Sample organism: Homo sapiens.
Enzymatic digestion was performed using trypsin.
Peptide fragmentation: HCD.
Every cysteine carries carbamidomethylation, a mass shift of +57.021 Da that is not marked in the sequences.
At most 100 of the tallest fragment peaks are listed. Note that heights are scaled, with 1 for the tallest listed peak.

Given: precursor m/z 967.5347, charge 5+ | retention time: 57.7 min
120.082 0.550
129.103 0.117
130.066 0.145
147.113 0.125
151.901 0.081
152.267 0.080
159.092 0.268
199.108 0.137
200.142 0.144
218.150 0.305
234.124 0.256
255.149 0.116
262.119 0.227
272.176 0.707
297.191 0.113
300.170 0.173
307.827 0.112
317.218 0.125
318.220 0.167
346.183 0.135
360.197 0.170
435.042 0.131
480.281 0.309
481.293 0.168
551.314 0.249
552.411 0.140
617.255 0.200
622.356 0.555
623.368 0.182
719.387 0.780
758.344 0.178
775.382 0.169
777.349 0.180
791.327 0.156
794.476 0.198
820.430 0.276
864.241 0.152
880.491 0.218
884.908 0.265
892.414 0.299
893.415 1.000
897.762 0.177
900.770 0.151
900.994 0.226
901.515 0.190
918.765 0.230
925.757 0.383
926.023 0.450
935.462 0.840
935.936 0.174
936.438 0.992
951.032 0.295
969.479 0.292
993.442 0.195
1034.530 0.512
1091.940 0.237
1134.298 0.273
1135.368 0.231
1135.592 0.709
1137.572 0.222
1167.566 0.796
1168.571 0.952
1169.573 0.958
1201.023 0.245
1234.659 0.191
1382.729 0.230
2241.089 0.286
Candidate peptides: {"WLQLYIYKDREVTKKLVRQAEKMGYKAIFVTVDTPYLGNR": "60%"}
Neutral mass: 4832.637 Da
Identified fragments:
* 346.183 = y3
* 719.387 = y6
* 360.197 = y6(2+)
* 820.430 = y7
* 935.462 = y8
* 1034.530 = y9
* 1135.592 = y10
* 1234.659 = y11
* 300.170 = b2
* 272.176 = a2
* 120.082 = Imm-F
* 159.092 = Imm-W